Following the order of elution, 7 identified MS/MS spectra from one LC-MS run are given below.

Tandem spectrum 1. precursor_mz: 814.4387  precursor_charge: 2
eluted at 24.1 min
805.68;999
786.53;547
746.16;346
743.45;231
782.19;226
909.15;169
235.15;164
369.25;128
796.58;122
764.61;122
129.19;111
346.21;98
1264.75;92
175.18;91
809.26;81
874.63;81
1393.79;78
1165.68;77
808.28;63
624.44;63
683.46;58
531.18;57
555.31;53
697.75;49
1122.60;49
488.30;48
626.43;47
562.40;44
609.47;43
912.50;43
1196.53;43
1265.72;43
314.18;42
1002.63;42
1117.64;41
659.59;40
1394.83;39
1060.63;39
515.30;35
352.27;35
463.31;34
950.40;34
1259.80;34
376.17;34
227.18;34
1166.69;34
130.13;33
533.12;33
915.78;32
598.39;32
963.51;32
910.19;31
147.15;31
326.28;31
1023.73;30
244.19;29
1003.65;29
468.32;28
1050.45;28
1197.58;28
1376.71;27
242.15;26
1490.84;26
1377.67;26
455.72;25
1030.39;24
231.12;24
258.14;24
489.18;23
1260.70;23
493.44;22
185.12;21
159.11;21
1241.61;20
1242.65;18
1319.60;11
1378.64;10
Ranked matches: {"HPEVYQHLGVVPPR": "very high, 99%"}
Precursor error: -0.1 ppm
Bond coverage: 10 of 13
Fragment matches: 175.18 y1, 235.15 b2, 346.21 b3-H2O, 352.27 y3-NH3, 369.25 y3, 463.31 b4, 468.32 y4, 598.39 a5, 624.44 y6, 626.43 b5, 746.16 y13²⁺, 805.68 parent-H2O²⁺, 874.63 y8, 1002.63 y9, 1003.65 y9 isotope, 1165.68 y10, 1166.69 y10 isotope, 1241.61 b11-H2O, 1259.80 b11, 1260.70 b11 isotope, 1264.75 y11, 1265.72 y11 isotope, 1376.71 y12-NH3, 1377.67 y12-NH3 isotope, 1393.79 y12, 1394.83 y12 isotope, 1490.84 y13

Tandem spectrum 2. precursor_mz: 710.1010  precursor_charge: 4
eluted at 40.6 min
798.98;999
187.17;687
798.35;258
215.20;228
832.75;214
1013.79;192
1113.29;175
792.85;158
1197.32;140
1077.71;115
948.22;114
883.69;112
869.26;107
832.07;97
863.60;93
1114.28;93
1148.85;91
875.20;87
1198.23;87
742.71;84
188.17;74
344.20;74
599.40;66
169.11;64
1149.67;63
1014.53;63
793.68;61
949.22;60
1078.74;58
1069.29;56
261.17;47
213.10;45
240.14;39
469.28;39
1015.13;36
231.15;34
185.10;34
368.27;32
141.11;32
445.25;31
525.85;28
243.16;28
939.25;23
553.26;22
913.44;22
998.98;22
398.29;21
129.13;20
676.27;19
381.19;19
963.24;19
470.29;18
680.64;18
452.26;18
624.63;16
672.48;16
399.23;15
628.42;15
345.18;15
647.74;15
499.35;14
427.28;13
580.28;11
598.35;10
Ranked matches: {"TLETPAAQMEGFLNRKHEWEAHNK": "very high, 99%"}
Precursor error: +1.2 ppm
Bond coverage: 14 of 23
Fragment matches: 129.13 y1-H2O, 187.17 a2, 215.20 b2, 243.16 y2-H2O, 261.17 y2, 344.20 b3, 398.29 y3, 445.25 b4, 469.28 y4, 525.85 y8²⁺, 742.71 y18³⁺, 798.35 y20³⁺, 832.07 y21³⁺, 869.26 y22-H2O³⁺, 875.20 y22³⁺ or y14-NH3²⁺, 883.69 y14²⁺, 913.44 y7, 948.22 y15²⁺, 1013.79 y16²⁺, 1077.71 y17²⁺, 1113.29 y18²⁺, 1148.85 y19²⁺, 1197.32 y20²⁺

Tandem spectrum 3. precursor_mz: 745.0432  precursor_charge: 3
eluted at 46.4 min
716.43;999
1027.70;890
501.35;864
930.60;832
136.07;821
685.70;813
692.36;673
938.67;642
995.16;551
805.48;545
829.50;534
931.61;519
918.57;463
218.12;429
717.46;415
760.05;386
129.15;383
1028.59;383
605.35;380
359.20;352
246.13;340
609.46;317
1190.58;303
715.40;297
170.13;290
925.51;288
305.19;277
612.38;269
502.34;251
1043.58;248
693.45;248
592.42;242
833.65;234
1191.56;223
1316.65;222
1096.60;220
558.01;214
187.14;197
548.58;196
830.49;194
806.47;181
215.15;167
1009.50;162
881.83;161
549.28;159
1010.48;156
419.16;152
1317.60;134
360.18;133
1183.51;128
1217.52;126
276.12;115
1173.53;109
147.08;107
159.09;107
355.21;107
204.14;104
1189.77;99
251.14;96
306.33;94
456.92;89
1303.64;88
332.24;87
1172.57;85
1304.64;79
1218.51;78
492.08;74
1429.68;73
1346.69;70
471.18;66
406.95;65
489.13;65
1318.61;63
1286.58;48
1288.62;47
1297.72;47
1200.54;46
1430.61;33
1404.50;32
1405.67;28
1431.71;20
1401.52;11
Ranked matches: {"FKANGDYSGSYLTLSQPVSAK": "very high, 99%"}
Precursor error: +0.7 ppm
Bond coverage: 9 of 20
Fragment matches: 129.15 y1-H2O, 136.07 imm. Y, 147.08 y1, 218.12 y2, 276.12 b2, 305.19 y3, 501.35 y5, 502.34 y5 isotope, 605.35 a6, 612.38 y6-NH3, 716.43 y7, 717.46 y7 isotope, 829.50 y8, 830.49 y8 isotope, 930.60 y9, 931.61 y9 isotope, 1009.50 b10-H2O, 1043.58 y10 or y20²⁺, 1172.57 b11-H2O, 1173.53 b11-NH3, 1190.58 b11, 1191.56 b11 isotope, 1286.58 b12-NH3, 1303.64 b12, 1304.64 b12 isotope

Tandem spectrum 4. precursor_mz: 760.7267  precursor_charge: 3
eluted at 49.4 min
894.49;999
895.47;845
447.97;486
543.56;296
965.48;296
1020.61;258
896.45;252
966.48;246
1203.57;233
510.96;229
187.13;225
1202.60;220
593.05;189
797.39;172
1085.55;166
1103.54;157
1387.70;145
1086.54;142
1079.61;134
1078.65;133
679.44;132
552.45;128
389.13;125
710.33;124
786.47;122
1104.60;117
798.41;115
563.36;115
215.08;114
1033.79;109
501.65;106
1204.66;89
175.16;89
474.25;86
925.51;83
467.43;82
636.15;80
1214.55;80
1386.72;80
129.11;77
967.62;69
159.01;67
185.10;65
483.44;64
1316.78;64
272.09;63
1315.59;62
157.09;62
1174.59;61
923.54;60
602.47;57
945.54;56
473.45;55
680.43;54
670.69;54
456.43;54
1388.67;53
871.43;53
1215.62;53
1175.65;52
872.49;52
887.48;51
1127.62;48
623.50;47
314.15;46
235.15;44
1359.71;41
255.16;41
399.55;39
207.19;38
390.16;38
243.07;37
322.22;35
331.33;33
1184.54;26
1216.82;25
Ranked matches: {"TIEQSRTEASVLAPSFYQPR": "very high, 99%"}
Precursor error: +1.6 ppm
Bond coverage: 11 of 19
Fragment matches: 157.09 y1-H2O, 175.16 y1, 187.13 a2, 215.08 b2, 255.16 y2-NH3, 272.09 y2, 447.97 y7²⁺, 473.45 b8²⁺, 483.44 y8²⁺, 552.45 b10²⁺, 563.36 y4, 593.05 b11-H2O²⁺, 710.33 y5, 797.39 y6, 894.49 y7, 945.54 b8, 965.48 y8, 1033.79 y18²⁺, 1078.65 y9, 1085.55 b10-H2O, 1086.54 b10-H2O isotope, 1103.54 b10, 1104.60 b10 isotope, 1184.54 b11-H2O, 1202.60 b11, 1315.59 b12, 1316.78 b12 isotope, 1386.72 b13

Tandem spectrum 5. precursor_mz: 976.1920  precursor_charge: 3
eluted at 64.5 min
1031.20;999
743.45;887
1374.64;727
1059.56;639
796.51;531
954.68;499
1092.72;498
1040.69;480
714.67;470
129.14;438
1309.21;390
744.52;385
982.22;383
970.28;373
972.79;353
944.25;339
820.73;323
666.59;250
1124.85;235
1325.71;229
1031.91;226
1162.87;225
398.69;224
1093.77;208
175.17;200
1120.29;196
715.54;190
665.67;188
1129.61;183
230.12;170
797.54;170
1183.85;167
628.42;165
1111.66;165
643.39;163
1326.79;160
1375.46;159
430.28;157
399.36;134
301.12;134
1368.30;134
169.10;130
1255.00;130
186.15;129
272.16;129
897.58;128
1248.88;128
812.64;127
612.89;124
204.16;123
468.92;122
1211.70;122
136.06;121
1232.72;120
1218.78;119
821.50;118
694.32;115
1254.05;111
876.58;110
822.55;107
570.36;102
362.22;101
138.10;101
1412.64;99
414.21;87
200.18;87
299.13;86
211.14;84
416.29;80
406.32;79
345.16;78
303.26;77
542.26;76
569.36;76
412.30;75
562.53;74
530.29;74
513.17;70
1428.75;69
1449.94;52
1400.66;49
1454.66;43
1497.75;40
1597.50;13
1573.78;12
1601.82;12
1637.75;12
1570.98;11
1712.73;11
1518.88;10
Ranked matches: {"SSRGELIPISPSTEFGGSGIGTPPSVLKR": "very high, 99%"}
Precursor error: -0.6 ppm
Bond coverage: 11 of 28
Fragment matches: 175.17 y1 or b2, 416.29 y3, 569.36 b11²⁺, 612.89 b12²⁺, 743.45 b7, 744.52 b7 isotope, 796.51 y7, 797.54 y7 isotope, 897.58 y8, 944.25 y19²⁺, 954.68 y9, 970.28 parent-H2O³⁺, 1040.69 b10, 1092.72 y22²⁺, 1124.85 y11, 1211.70 y12, 1325.71 b13 or y14, 1454.66 b14

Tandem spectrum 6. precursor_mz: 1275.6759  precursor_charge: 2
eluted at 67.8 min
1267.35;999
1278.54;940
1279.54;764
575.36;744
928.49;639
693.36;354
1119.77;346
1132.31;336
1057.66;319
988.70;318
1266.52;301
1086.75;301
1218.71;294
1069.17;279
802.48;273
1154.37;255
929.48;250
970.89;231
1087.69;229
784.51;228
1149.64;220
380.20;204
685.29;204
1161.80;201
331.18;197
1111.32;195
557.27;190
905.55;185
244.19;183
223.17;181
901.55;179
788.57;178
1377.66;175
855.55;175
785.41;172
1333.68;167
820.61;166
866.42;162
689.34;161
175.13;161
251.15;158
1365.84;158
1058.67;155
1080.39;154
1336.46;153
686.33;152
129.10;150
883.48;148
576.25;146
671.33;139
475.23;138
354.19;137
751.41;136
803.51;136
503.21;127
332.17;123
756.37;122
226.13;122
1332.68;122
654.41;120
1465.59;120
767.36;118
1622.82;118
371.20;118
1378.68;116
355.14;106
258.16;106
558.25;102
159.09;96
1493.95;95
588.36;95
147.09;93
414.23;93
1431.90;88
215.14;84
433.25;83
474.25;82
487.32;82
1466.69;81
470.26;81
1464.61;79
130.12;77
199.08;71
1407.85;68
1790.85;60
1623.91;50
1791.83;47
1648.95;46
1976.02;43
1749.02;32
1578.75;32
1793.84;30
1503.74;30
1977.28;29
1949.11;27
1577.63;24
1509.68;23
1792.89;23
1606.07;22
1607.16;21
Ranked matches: {"RHIGNDIVTIVFQEPGAQPFSPK": "very high, 99%"}
Precursor error: -0.7 ppm
Bond coverage: 11 of 22
Fragment matches: 129.10 a1 or y1-H2O, 147.09 y1, 226.13 y2-H2O, 244.19 y2, 331.18 y3, 557.27 y5-H2O, 575.36 y5, 576.25 y5 isotope, 685.29 y6-H2O, 693.36 b6, 756.37 y7-H2O, 788.57 b7-H2O, 905.55 b8, 928.49 y9, 929.48 y9 isotope, 988.70 b18²⁺ or b9-H2O, 1057.66 y10, 1058.67 y10 isotope, 1119.77 b10, 1218.71 b11, 1266.52 parent-H2O²⁺, 1332.68 y12, 1365.84 b12, 1493.95 b13, 1622.82 b14, 1623.91 b14 isotope, 1749.02 a16, 1976.02 b18

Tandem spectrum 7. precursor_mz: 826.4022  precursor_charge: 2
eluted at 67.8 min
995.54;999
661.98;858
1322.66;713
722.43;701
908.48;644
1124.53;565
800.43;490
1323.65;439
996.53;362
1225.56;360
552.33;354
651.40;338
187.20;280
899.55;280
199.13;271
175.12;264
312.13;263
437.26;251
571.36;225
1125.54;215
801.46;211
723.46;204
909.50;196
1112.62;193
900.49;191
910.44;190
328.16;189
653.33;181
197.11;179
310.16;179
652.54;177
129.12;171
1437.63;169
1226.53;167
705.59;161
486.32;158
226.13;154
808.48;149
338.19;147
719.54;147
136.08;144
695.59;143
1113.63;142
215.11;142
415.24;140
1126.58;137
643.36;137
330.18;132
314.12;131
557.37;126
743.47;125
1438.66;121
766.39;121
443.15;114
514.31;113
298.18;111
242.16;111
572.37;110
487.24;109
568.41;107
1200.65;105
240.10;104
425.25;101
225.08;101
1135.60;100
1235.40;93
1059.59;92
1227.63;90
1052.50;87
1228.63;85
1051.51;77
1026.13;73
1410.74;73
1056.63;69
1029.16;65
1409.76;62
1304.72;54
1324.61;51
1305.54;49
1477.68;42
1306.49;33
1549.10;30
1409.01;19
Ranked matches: {"LTDPTESWAVDVYR": "very high, 99%"}
Precursor error: +0.5 ppm
Bond coverage: 12 of 13
Fragment matches: 136.08 imm. Y, 175.12 y1, 187.20 a2, 197.11 b2-H2O, 215.11 b2, 312.13 b3-H2O, 330.18 b3, 338.19 y2, 437.26 y3, 552.33 y4, 651.40 y5, 652.54 y5 isotope, 661.98 y11²⁺, 719.54 y12²⁺, 722.43 y6, 723.46 y6 isotope, 908.48 y7, 909.50 y7 isotope, 995.54 y8, 996.53 y8 isotope, 1124.53 y9, 1125.54 y9 isotope, 1225.56 y10, 1226.53 y10 isotope, 1304.72 y11-H2O, 1322.66 y11, 1323.65 y11 isotope, 1437.63 y12, 1438.66 y12 isotope, 1477.68 b13

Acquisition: The sample was sourced from Mus musculus. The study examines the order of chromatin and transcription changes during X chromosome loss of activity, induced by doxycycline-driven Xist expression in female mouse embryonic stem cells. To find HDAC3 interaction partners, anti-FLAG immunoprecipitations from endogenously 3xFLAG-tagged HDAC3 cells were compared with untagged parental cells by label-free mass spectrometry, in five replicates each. Sample details: strain: TX1072 female embryonic stem cell line or derived clone; material: embryonic stem cell nuclear extract; extract: anti-FLAG immunoprecipitation, on-bead digest. Protein digestion was performed with trypsin. Acquired on Orbitrap Fusion with HCD. The fragment scans are low resolution (about ±0.5 m/z).